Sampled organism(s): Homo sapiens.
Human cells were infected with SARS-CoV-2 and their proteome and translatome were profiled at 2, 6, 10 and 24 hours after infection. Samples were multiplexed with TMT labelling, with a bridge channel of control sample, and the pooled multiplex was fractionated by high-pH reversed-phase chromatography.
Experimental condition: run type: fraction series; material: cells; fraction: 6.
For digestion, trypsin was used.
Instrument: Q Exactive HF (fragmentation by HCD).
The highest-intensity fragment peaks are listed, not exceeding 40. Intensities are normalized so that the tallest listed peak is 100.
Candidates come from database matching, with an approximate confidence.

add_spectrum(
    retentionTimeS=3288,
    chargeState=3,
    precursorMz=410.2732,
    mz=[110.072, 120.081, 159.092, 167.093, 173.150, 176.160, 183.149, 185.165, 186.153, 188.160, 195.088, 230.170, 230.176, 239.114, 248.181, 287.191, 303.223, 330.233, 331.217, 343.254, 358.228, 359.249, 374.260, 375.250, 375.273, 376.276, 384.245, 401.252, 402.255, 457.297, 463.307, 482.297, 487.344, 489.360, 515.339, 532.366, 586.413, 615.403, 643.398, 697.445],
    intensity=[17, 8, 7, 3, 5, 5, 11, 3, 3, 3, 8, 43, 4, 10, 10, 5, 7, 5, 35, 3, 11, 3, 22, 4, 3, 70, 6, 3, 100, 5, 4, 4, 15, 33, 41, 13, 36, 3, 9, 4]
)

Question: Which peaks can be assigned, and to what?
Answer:
- y(1)+ +K[+229.1629], 376.276
- y(2)+ +L, 489.360
- y(3)+ +P, 586.413
- b(1)+ +[+229.1629]-T, 331.217
- b(2)+ +A, 402.255
- b(3)+ +L, 515.339
- b(4)+ +Q, 643.398
- y(1)-NH3+, 359.249
- y(4)-NH3+, 697.445
- b(2)-H2O+, 384.245
- a(1)+, 303.223
- a(2)+, 374.260
- a(3)+, 487.344
- a(4)+, 615.403
- cleaved tag, 230.170

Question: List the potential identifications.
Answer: [+229.1629]-TALQPLK[+229.1629] (confidence 0.99)

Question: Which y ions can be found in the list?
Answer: y1, y2 and y3.

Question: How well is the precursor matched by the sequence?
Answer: The calculated m/z is 410.2725, so the error is +1.7 ppm.

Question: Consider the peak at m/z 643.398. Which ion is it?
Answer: Peak at m/z 643.398, assigned b(4)+: the first 4 residues (TALQ), charge 1+.

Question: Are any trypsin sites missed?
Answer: None were missed.